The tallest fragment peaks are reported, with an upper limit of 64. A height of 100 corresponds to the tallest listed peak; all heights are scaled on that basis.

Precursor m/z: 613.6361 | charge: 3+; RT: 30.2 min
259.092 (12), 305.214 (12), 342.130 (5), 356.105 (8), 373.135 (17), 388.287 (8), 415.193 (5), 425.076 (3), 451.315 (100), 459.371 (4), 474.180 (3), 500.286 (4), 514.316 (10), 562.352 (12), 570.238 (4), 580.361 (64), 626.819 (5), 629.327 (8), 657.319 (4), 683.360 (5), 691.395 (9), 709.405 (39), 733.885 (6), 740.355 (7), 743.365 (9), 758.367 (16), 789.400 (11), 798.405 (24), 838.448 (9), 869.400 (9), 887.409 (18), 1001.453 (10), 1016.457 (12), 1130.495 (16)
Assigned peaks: 451.32 y1 +K[+304.2071], 580.36 y2 +E, 709.41 y3 +E, 838.45 y4 +E, 626.82 y7++ +REE, 683.36 y8++ +L, 733.89 y9++ +T, 798.41 y10++ +E, 373.14 b3 +NEE, 474.18 b4 +T, 743.37 b6 +LR, 1001.45 b8 +EE, 1130.50 b9 +E, 562.35 y2-H2O, 691.40 y3-H2O, 789.40 y10-H2O++, 356.11 b3-NH3, 570.24 b5-NH3, 259.09 internal-EE, 415.19 internal-REE, 305.21 intact tag
Peptide matches: {"NEETLREEEEEK[+304.2071]": "very strong, 99%"}
Elemental formula: C69[13C]7H124N18[15N]2O32 | Calculated monoisotopic mass: 1837.8866 Da | Mass error: -0.1 ppm | Share of listed intensity explained: 78% | Bond coverage: 9 of 11 | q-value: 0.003 | From protein: Small ribosomal subunit protein mS25 (MRPS25, P82663) | Residues: 109-120 | Organism: Homo sapiens | Precursor neutral mass: 1837.886 Da

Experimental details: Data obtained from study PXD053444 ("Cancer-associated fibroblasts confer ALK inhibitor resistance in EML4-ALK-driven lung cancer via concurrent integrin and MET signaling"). organism=Homo sapiens. Sample details: run type: fraction series; extract: whole proteome (no phospho-enrichment); tmt channels: vehicle (DMSO) or ALK inhibitor (AL1), monoculture or coculture with fibroblasts, 4 replicates each; fraction: 17. Digest: trypsin. Mass spectrometer: Q Exactive.